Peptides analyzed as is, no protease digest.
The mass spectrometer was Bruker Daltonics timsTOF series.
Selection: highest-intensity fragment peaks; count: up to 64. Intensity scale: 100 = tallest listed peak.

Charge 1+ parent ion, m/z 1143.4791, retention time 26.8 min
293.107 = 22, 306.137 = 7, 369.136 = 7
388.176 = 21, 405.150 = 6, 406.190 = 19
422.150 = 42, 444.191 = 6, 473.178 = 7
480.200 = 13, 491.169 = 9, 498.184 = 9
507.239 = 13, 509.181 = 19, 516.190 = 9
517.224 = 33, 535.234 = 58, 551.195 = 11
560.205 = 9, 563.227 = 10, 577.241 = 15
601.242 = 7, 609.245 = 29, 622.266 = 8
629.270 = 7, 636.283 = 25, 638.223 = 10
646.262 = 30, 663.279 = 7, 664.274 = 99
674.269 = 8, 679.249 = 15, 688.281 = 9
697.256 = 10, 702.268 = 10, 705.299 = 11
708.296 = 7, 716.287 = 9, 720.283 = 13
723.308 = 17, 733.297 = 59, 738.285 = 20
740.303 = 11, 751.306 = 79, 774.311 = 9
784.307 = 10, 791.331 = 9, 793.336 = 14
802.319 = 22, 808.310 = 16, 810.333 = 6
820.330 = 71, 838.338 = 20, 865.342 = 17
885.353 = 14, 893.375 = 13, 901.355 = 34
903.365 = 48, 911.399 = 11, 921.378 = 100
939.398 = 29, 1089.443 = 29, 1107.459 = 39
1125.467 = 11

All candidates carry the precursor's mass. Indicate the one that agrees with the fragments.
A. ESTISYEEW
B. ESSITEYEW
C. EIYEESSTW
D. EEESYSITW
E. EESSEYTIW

The answer is C.

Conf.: 0.99
Labelled peaks: 293.11 [int(YE)] | 406.19 [b3] | 422.15 [int(YEE)] | 480.20 [y4] | 507.24 [a4] | 509.18 [int(YEES)] | 517.22 [b4-18] | 535.23 [b4] | 609.25 [y5] | 636.28 [a5] | 646.26 [b5-18] | 664.27 [b5] | 720.28 [y6-18] | 723.31 [a6] | 733.30 [b6-18] | 738.29 [y6] | 751.31 [b6] | 810.33 [a7] | 820.33 [b7-18] | 838.34 [b7] | 901.36 [y7] | 921.38 [b8-18] | 1125.47 [parent-18]